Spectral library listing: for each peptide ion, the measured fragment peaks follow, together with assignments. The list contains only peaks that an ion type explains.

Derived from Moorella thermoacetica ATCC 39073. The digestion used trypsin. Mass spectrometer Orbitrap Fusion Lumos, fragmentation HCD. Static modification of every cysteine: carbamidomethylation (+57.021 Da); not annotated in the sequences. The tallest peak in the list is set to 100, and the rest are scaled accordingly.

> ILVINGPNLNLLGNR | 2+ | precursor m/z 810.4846
175.120 18 y1+
185.165 17 int LV-CO
199.181 44 a2+
213.161 11 int LV
227.176 93 b2+
326.244 39 b3+
346.185 21 y3+
459.273 11 y4+
505.792 9 y9++
572.352 7 y5+
686.400 17 y6+
799.481 7 y7+
1010.576 49 y9+
1067.597 82 y10+
1164.616 17 y11-NH3+
1181.640 100 y11+
1277.709 11 y12-NH3+
1294.723 47 y12+
1393.805 15 y13+
Assignment confidence: secure, 99%

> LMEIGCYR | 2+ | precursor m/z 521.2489
136.076 15 imm. Y
158.092 8 y1-NH3+
175.119 28 y1+
217.137 53 a2+
245.132 23 b2+
356.168 27 b3-H2O+
374.179 22 b3+
555.234 45 y4+
668.319 49 y5+
797.361 100 y6+
928.398 25 y7+
Assignment confidence: secure, 99%

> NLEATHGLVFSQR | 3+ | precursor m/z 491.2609
110.072 15 imm. H
120.081 9 imm. F
175.119 30 y1+
200.140 100 a2+
210.124 34 b2-H2O+
211.106 10 b2-NH3+
228.135 43 b2+
390.210 21 y3+
472.260 31 y8++
522.784 8 y9++
537.279 41 y4+
558.304 16 y10++
613.818 25 y11-H2O++
622.824 21 y11++
623.324 23 y11++ isotope
636.348 29 y5+
749.432 14 y6+
806.453 54 y7+
943.509 10 y8+
Assignment confidence: secure, 99%

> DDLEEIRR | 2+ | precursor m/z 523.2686
175.119 33 y1+
201.123 8 int DL-CO
203.067 5 a2+
229.117 5 int DL
231.062 8 b2+
243.134 4 int LE
287.177 12 y4++
314.194 4 y2-NH3+
344.146 6 b3+
351.697 6 y5++
399.726 3 y6-NH3++
408.240 100 y6++
427.278 5 y3-NH3+
444.304 4 y3+
465.754 51 y7++
514.265 9 precursor-H2O++
514.757 9 precursor-NH3++
556.320 16 y4-NH3+
573.340 14 y4+
685.364 21 y5-NH3+
798.455 6 y6-NH3+
871.413 9 b7+
Assignment confidence: secure, 99%